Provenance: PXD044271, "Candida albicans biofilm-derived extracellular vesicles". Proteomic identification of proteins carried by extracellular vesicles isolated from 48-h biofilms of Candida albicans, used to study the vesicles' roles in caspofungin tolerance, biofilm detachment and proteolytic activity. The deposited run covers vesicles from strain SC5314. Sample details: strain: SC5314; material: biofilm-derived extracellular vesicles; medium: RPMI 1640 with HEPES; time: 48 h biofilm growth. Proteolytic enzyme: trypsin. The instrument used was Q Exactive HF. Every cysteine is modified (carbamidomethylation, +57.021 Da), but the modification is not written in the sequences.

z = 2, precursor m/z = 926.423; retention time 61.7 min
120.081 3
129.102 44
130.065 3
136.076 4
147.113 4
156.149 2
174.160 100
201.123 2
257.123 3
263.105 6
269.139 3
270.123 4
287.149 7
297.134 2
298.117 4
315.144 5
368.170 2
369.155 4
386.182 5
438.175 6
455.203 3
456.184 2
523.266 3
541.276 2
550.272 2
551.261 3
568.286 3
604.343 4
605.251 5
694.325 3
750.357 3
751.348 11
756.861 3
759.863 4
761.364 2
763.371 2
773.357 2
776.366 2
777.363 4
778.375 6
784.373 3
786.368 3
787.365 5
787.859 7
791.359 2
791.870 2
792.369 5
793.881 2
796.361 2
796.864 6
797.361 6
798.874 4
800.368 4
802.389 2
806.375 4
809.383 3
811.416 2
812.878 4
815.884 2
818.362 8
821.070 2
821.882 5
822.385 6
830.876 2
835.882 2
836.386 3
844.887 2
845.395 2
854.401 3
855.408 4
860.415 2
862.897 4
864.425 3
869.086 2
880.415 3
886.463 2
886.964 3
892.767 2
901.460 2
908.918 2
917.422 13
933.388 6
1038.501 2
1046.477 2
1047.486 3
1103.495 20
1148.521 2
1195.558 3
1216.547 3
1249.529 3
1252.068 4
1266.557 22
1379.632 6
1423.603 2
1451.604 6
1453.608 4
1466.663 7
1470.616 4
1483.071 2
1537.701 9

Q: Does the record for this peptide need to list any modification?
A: None.

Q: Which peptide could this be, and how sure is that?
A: QWASIYGLDNVNDNDK (90%)

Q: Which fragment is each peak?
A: 129.102 (y1-H2O+), 136.076 (Y immonium), 147.113 (y1+), 287.149 (a2+), 297.134 (b2-H2O+), 298.117 (b2-NH3+), 315.144 (b2+), 368.170 (b3-H2O+), 369.155 (b3-NH3+), 386.182 (b3+), 455.203 (b4-H2O+), 456.184 (b4-NH3+), 568.286 (b5-H2O+), 605.251 (y5+), 806.375 (b7+), 818.362 (y7+), 901.460 (b8-H2O+), 917.422 (p-H2O++), 933.388 (y8+), 1046.477 (y9+), 1103.495 (y10+), 1148.521 (b10+), 1249.529 (y11-NH3+), 1266.557 (y11+), 1379.632 (y12+), 1466.663 (y13+), 1537.701 (y14+)